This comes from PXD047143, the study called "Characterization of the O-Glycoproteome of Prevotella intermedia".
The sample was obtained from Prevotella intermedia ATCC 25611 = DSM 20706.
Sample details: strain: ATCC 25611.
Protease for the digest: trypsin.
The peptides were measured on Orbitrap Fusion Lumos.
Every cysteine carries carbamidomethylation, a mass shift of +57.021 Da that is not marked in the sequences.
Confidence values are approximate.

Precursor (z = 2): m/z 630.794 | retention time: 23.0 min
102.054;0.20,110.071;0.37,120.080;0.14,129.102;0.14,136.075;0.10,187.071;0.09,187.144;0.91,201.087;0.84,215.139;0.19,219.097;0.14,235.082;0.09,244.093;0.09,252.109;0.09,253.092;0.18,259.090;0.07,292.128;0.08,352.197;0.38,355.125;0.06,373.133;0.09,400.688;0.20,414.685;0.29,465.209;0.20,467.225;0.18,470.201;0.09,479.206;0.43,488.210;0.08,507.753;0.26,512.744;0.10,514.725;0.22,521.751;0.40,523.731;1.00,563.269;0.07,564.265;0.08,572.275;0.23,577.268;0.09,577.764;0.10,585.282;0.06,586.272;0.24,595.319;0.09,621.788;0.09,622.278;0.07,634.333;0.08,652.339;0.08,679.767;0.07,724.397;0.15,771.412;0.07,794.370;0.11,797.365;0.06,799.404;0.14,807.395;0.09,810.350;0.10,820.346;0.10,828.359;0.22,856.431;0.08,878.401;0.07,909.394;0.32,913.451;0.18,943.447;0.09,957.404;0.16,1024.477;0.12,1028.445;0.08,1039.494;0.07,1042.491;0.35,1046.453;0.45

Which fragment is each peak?
219.10: y2 +EA, 794.37: y8, 909.39: y9 +D, 1046.45: y10 +H, 523.73: y10(2+), 215.14: b2 +TL, 352.20: b3 +H, 467.23: b4 +D, 595.32: b5 +K, 652.34: b6 +G, 799.40: b7 +F, 856.43: b8 +G, 913.45: b9 +G, 1042.49: b10 +E, 521.75: b10(2+), 586.27: b11(2+) +E, 201.09: y2-H2O, 1028.45: y10-H2O, 514.73: y10-H2O(2+), 634.33: b6-H2O, 1024.48: b10-H2O, 512.74: b10-H2O(2+), 577.27: b11-H2O(2+), 577.76: b11-NH3(2+), 187.14: a2, 771.41: a7, 621.79: p-H2O(2+), 622.28: p-NH3(2+), 187.07: int. GE, 244.09: int. GGE, 253.09: int. HD, 259.09: int. EE, 373.13: int. GGEE, 102.05: imm(E), 110.07: imm(H), 120.08: imm(F)

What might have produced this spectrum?
TLHDKGFGGEEA (almost certain, 99%)

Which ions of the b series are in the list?
b2, b3, b4, b5, b6, b7, b8, b9, b10 and b11.